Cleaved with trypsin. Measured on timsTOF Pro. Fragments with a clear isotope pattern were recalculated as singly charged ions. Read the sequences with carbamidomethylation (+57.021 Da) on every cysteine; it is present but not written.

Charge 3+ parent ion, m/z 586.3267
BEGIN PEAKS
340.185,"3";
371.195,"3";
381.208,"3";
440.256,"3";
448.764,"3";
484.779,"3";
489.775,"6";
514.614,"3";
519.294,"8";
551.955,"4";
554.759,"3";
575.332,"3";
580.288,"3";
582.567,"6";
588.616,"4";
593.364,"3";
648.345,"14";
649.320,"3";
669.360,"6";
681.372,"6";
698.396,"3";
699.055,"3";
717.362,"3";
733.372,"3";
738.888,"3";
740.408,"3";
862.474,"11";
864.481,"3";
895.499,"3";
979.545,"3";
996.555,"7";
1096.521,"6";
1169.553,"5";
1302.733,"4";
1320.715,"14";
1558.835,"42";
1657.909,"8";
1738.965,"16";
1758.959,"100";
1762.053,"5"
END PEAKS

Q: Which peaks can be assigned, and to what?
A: y4 at 519.294, y5 at 648.345, y6^2 at 381.208, y7 at 862.474, y10 at 1320.715, y12 at 1558.835, y13 at 1657.909, b6 at 681.372, b7 at 895.499, b8 at 996.555, b12^2 at 740.408, y10-18 at 1302.733, b8-18^2 at 489.775, internal ELQ at 371.195

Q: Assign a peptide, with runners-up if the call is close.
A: VVTHPFK[+86.0368]TIELQMK 90%

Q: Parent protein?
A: NADPH oxidase 2 (Cybb, Q61093), residues 300 to 313.

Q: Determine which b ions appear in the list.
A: b6, b7, b8 and b12.